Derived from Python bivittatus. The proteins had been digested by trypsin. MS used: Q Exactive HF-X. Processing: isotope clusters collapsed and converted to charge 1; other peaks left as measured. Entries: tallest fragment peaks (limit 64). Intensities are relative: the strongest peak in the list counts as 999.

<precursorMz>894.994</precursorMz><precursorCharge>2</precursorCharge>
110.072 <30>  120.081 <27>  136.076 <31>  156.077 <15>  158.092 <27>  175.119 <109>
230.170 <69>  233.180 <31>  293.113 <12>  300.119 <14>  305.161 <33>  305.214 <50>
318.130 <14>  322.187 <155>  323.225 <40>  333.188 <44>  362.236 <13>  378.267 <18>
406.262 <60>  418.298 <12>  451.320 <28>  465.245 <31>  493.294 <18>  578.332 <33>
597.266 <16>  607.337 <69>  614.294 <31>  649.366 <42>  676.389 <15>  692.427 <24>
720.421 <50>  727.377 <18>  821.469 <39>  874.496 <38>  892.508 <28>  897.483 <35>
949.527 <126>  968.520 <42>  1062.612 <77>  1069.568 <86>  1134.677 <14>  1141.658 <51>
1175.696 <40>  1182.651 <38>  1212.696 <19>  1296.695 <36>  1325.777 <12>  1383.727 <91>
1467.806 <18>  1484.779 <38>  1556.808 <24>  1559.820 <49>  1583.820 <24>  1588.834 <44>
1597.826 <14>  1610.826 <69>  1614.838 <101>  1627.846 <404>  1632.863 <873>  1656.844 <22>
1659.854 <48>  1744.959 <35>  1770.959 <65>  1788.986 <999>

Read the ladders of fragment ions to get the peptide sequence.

Converting the precursor at m/z 894.994 (2+) to neutral mass gives 1787.973 Da.

y series (read from the C-terminus; start 19.018, water plus a proton):
y1 175.119: +156.101 = R
y2 322.187: +147.068 = F
y4 614.294: +292.107 = a gap (could be E + Y, in either order)
y5 727.377: +113.083 = L/I
y7 897.483: +170.106 = a gap (could be A + V, or G + L/I, in either order)
y8 968.520: +71.037 = A
y9 1069.568: +101.048 = T
y10 1182.651: +113.083 = L/I
y11 1296.695: +114.044 = N
y12 1383.727: +87.032 = S
Last y -> MH+ (whole peptide): 405.25 = T with the terminal +304.21

b series, read from the N-terminus, beginning at a proton (1.007):
b1 406.262: +405.255 = T with the terminal +304.21
b2 493.294: +87.032 = S
b3 607.337: +114.043 = N
b4 720.421: +113.084 = L/I
b5 821.469: +101.048 = T
b6 892.508: +71.039 = A
b7 949.527: +57.019 = G
b8 1062.612: +113.085 = L/I
b9 1175.696: +113.084 = L/I
b11 1467.806: +292.110 = a gap (could be E + Y, in either order)
Gap from the last b ion to MH+ - H2O: 303.16 = a gap (could be F + R, in either order)

From these steps alone: [+304.2071]-TSNLTAGLL(292.110 Da)FR. L is written for L/I.

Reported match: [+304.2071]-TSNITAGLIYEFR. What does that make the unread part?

YE accounts for the 292.110 gap (calc. 292.106).
Calculated mass 1787.974 Da; observed 1787.973 Da.

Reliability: 99%
Fragment matches:
| m/z | ion |
|---|---|
| 120.081 | immonium F |
| 136.076 | immonium Y |
| 158.092 | y1-NH3 |
| 175.119 | y1 |
| 305.161 | y2-NH3 |
| 305.214 | whole tag |
| 322.187 | y2 |
| 378.267 | a1 |
| 406.262 | b1 |
| 493.294 | b2 |
| 597.266 | y4-NH3 |
| 607.337 | b3 |
| 614.294 | y4 |
| 692.427 | a4 |
| 720.421 | b4 |
| 727.377 | y5 |
| 821.469 | b5 |
| 874.496 | b6-H2O |
| 892.508 | b6 |
| 897.483 | y7 |
| 949.527 | b7 |
| 968.520 | y8 |
| 1062.612 | b8 |
| 1069.568 | y9 |
| 1175.696 | b9 |
| 1182.651 | y10 |
| 1296.695 | y11 |
| 1383.727 | y12 |
| 1467.806 | b11 |
| 1788.986 | precursor |